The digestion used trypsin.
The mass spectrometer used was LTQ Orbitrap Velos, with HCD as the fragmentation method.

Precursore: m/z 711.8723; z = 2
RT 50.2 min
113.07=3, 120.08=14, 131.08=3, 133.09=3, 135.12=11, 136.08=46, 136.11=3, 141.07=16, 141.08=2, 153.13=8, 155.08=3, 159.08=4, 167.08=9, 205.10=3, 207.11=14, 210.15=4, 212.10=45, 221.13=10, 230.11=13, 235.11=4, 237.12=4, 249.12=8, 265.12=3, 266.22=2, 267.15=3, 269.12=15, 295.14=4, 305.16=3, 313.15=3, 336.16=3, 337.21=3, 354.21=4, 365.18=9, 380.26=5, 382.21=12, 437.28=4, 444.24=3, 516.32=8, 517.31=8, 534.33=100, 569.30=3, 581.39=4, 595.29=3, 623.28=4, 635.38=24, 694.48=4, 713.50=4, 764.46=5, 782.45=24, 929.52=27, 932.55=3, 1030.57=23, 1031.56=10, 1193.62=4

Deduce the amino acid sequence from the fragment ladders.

For precursor m/z 711.8723 and charge 2+: neutral mass 1421.730 Da.

y series, C-terminal end first, starting from the mass of water plus a proton (19.018):
y1 153.13: +134.11 = K(+6.02)
y2 266.22: +113.09 = L/I
y3 380.26: +114.04 = N
y4 437.28: +57.02 = G
y5 534.33: +97.05 = P
y6 635.38: +101.05 = T
y7 782.45: +147.07 = F
y8 929.52: +147.07 = F
y9 1030.57: +101.05 = T
y10 1193.62: +163.05 = Y
Gap from the last y ion to MH+: 229.12 = tentatively Q + T, order unknown

b series read N-terminus first; origin at a proton (1.007):
b2 159.08: +158.07 = tentatively A + S, or G + T, order unknown
b3 230.11: +71.03 = A

Putting the steps together: <158.07>AYTFFTPGNLK[Label:13C(6)]. This is not a full sequence. L = Leu or Ile.

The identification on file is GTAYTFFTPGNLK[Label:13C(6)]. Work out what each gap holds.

Gap 158.07 -> GT (158.069)
Total: 1421.729 Da calculated, 1421.730 Da from the precursor.

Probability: 99%
Peak assignments: 153.13 y1, 266.22 y2, 380.26 y3, 437.28 y4, 534.33 y5, 635.38 y6, 782.45 y7, 929.52 y8, 1030.57 y9, 1193.62 y10, 159.08 b2, 230.11 b3, 135.12 y1-18, 136.11 y1-17, 517.31 y5-17, 141.07 b2-18, 212.10 b3-18, 623.28 b6-18, 131.08 a2, 155.08 int(PG), 207.11 int(AY-28), 221.13 int(TF-28), 235.11 int(AY), 237.12 int(YT-28), 249.12 int(TF), 265.12 int(YT), 267.15 int(FF-28), 269.12 int(PGN), 295.14 int(FF), 336.16 int(TAY), 382.21 int(PGNL), 120.08 imm F, 136.08 imm Y